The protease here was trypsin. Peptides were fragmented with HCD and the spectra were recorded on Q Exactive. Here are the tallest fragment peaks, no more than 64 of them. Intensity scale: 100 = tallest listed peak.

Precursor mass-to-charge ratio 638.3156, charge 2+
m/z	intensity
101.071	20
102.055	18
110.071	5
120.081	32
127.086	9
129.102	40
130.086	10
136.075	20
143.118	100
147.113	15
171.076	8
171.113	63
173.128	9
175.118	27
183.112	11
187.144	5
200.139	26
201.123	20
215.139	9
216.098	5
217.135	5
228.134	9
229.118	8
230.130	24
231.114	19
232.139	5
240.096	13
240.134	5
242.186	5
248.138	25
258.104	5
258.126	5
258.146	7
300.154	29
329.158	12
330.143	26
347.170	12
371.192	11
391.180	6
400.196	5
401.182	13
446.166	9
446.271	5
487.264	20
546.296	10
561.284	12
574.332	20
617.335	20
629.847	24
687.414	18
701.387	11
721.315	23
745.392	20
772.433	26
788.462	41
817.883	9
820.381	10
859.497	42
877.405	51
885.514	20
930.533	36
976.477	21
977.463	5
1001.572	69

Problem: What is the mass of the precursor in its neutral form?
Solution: Neutral mass = 2 × (m/z − 1.00728) = 1274.617 Da.

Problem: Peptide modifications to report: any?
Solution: Yes, specifically carbamidomethylation on C7.

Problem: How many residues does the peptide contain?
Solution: It contains 12 residues.

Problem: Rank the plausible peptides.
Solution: GLEVGVC[Carbamidomethyl]GLDEK - confident, 99%

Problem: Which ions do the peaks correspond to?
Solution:
143.12 → a2
171.11 → b2
877.41 → y8
129.10 → y1-H2O
300.15 → b3
721.32 → y6
976.48 → y9
102.06 → immonium E
147.11 → y1
561.28 → y5
130.09 → y1-NH3
820.38 → y7
446.17 → int. C[Carbamidomethyl]GLD
258.15 → y2-H2O
391.18 → y3
Further peaks fit a co-eluting peptide: QFAAATIQTIGR/2 at m/z 638.85, with y1 175.12, y2 232.14, b3 347.17, y4 446.27, y5 574.33, y6 687.41, y7 788.46, y8 859.50, y9 930.53, y10 1001.57